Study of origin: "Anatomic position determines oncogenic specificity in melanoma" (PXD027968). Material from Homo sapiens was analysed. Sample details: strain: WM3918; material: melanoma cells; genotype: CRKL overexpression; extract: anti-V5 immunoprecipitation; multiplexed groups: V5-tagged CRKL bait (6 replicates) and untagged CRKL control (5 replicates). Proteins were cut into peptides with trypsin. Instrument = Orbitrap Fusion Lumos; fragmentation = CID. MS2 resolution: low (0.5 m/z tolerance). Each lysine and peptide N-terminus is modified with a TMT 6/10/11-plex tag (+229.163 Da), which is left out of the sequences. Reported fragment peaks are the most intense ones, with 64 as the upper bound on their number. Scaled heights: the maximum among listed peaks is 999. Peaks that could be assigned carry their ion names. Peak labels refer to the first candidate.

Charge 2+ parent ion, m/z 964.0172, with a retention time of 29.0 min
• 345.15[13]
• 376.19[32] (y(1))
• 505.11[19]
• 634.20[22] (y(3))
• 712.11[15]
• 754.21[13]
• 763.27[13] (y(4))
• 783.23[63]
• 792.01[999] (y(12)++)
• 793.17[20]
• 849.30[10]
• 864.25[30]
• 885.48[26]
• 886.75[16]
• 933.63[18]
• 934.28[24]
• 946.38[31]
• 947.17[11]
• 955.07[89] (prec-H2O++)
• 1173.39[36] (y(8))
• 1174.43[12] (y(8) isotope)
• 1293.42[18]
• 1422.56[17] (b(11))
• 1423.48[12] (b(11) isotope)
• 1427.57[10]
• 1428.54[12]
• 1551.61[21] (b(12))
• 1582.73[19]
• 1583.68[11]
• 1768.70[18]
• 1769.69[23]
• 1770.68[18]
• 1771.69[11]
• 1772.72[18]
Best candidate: DGPVRPQNAEEEK
P(correct): 99%
Modifications: only the fixed ones
Monoisotopic mass: 1926.0212 Da
Backbone bonds with an ion: 6 of 12
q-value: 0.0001
From protein: Zinc transporter SLC39A7 (SLC39A7, Q92504)
Position in protein: 298-310
Taxon: Homo sapiens
Stretches of unproven order: G2-R5, P6-A9